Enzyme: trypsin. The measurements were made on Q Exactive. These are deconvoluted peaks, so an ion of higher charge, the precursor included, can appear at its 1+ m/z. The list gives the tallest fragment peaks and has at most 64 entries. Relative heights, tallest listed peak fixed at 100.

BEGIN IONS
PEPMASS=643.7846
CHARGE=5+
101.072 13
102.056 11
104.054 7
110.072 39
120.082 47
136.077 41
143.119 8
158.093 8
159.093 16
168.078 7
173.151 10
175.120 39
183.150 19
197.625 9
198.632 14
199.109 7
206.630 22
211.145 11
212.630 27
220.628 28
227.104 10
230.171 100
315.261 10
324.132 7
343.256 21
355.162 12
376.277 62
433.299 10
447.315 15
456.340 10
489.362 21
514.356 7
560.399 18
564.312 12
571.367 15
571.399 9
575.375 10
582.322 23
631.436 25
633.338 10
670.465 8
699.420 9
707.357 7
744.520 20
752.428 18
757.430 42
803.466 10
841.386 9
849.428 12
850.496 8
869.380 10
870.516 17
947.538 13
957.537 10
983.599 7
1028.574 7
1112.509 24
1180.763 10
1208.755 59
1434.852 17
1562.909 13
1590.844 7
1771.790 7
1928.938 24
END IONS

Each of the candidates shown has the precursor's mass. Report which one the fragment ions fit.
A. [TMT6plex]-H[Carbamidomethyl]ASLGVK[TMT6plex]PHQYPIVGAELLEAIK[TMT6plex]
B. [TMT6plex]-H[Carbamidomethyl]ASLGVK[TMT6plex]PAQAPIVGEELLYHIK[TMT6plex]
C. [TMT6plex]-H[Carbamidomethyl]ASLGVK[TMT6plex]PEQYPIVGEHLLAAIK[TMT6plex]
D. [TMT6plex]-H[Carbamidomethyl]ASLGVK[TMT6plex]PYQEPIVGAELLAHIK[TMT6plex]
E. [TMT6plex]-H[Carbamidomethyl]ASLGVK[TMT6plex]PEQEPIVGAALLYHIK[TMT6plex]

C.

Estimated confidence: probable
Annotation: 101.072 -> imm Q, 102.056 -> imm E, 110.072 -> imm H, 136.077 -> imm Y, 212.630 -> b1++, 230.171 -> cleaved tag, 324.132 -> int GEH, 355.162 -> int PEQ, 376.277 -> y1, 489.362 -> y2, 514.356 -> int GVK[TMT6plex], 560.399 -> y3, 564.312 -> b3-H2O, 582.322 -> b3, 631.436 -> y4, 633.338 -> int PIVGEH, 744.520 -> y5, 752.428 -> b5, 1180.763 -> a7, 1208.755 -> b7, 1434.852 -> b9, 1562.909 -> b10